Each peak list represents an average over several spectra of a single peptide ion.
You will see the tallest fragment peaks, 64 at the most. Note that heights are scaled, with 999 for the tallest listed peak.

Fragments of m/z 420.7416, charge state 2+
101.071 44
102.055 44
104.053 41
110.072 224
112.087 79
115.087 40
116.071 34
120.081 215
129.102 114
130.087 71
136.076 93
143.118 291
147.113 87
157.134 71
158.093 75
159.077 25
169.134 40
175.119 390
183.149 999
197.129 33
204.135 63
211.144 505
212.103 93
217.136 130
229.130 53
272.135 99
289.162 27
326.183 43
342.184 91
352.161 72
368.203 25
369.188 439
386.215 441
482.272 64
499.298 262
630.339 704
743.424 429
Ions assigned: 104.053 is M immonium, 112.087 is R-NH3 immonium, 158.093 is y1-NH3, 175.119 is y1, 183.149 is a2, 211.144 is b2, 212.103 is internal-PN, 272.135 is y2-NH3, 289.162 is y2, 342.184 is b3, 368.203 is y3-H2O, 369.188 is y3-NH3, 386.215 is y3, 482.272 is y4-NH3, 499.298 is y4, 630.339 is y5, 743.424 is y6
Sequence: PLMLPNR
Certainty: high
Formula: C37H65N11O9S
Theoretical neutral mass: 839.4687 Da
Intensity explained: 73%
Bonds covered: 6 of 6
From protein: NAD(P) transhydrogenase subunit beta (pntB, P0AB67)
Organism: Escherichia coli

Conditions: The sample was taken from Escherichia coli. The technique used to fragment the peptides was HCD.